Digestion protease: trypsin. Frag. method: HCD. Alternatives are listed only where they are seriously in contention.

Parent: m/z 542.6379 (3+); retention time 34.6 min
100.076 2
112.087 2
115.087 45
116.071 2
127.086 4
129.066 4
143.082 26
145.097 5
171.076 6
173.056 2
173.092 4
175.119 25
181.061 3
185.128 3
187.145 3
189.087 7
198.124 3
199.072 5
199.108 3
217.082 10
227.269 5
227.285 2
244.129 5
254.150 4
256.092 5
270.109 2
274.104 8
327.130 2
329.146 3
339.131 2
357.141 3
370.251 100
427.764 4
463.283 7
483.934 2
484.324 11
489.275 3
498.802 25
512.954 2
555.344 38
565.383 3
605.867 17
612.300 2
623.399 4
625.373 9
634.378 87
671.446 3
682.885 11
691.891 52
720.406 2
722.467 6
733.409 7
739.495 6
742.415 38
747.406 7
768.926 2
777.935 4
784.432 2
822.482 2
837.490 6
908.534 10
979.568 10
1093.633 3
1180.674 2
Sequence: AATDGTLAADVRPLVR (confidence 99%)
Calculated mass: 1624.8897 Da
Mass error: +1.4 ppm
Intensity explained: 88%
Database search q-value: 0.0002
Termini: one end was not made by the enzyme
Order not fixed by the main ion series: V11-R12, P13-V15
Explained peaks:
370.251: y6++
634.378: y12++
691.891: y13++
115.087: a2
555.344: y10++
742.415: y14++
143.082: b2
498.802: y9++
175.119: y1
605.867: y11++
484.324: y4
682.885: y13-H2O++
217.082: internal TD
979.568: y9-NH3
908.534: y8-NH3
625.373: y12-H2O++
274.104: internal TDG
189.087: internal TD-CO
463.283: y8++
733.409: y14-H2O++
739.495: y6
722.467: y6-NH3
837.490: y7-NH3
256.092: internal TDG-H2O
199.072: internal TD-H2O
244.129: b3
145.097: internal AT-CO
173.092: internal AT
427.764: y7++
623.399: y5-NH3
777.935: y15++
185.128: internal LA
768.926: y15-H2O++
173.056: internal DG
112.087: immonium R-NH3
612.300: b7-H2O